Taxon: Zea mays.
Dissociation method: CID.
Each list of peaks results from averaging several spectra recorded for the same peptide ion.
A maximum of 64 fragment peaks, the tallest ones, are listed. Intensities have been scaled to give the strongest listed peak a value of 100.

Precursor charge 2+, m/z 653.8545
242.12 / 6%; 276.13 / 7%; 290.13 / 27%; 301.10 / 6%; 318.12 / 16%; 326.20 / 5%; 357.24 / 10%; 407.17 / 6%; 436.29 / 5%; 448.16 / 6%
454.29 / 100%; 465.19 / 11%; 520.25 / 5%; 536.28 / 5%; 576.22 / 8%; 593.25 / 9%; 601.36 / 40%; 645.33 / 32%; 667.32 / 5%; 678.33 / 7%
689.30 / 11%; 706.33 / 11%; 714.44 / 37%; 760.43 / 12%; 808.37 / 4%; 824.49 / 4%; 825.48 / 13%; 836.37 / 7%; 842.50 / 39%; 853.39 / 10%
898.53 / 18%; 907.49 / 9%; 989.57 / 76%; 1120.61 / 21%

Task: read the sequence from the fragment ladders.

With m/z 653.8545 and charge 2+, the precursor has a neutral mass of 1305.694 Da.

The y ions, taken from the C-terminus, build up from water plus a proton (19.018):
y? 357.24: +338.22 = a gap, left open
y? 454.29: +97.05 = P
y? 601.36: +147.07 = F
y? 714.44: +113.08 = L/I
y? 842.50: +128.06 = Q
y? 989.57: +147.07 = F
y? 1120.61: +131.04 = M
Difference between MH+ and the last y ion: 186.09 = W

b ladder (N-terminus first), start = proton (1.007):
b2 318.12: +317.11 = perhaps M + W (order unknown)
b3 465.19: +147.07 = F
b4 593.25: +128.06 = Q
b5 706.33: +113.08 = L/I
b6 853.39: +147.06 = F

Putting the steps together: WMFQLFP[338.22]. This is not a full sequence. I and L are not distinguished.

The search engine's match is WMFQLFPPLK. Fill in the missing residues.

The gap of 338.22 is PLK, calculated 338.232.
The whole peptide comes to 1305.694 Da, against 1305.694 measured.

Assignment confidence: firm
Peak assignments:
276.13,internal FQ
290.13,a2
318.12,b2
357.24,y3
407.17,internal MFQ
436.29,y4-H2O
454.29,y4
465.19,b3
520.25,internal MFQL
536.28,internal FQLF
576.22,b4-NH3
593.25,b4
601.36,y5
645.33,parent-NH3(2+)
678.33,a5
689.30,b5-NH3
706.33,b5
714.44,y6
825.48,y7-NH3
836.37,b6-NH3
842.50,y7
853.39,b6
989.57,y8
1120.61,y9